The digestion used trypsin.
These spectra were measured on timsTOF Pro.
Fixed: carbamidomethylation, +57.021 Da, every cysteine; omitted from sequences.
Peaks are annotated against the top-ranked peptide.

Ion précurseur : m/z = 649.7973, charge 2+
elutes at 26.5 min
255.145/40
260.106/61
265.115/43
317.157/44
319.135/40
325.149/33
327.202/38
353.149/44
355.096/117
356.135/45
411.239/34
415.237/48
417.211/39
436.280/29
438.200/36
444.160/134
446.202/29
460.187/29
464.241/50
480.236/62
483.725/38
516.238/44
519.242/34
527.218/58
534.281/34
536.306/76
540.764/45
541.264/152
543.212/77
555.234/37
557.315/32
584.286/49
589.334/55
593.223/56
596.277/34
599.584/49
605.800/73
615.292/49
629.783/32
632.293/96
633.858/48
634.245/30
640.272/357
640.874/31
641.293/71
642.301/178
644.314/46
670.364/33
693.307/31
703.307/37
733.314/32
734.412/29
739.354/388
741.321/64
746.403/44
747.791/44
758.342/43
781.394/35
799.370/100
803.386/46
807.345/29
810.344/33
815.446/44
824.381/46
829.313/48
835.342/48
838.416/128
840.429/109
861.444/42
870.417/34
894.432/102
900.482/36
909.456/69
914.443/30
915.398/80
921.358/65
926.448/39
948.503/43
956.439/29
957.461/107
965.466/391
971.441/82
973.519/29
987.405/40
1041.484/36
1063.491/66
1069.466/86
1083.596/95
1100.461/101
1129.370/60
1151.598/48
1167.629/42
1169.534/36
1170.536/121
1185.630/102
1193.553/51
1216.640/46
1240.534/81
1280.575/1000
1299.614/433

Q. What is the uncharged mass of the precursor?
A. Using (m/z − 1.00728) × 2, the mass is 1297.580 Da.

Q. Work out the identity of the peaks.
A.
* 480.236 = y4
* 640.272 = y5
* 739.354 = y6
* 838.416 = y7
* 909.456 = y8
* 1069.466 = y9
* 1170.536 = y10
* 444.160 = b4-NH3
* 642.301 = b6-NH3
* 641.293 = parent-NH3^2

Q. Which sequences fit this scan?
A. QTCAVVCEFGK, 99%

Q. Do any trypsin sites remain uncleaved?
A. Missed sites: 0.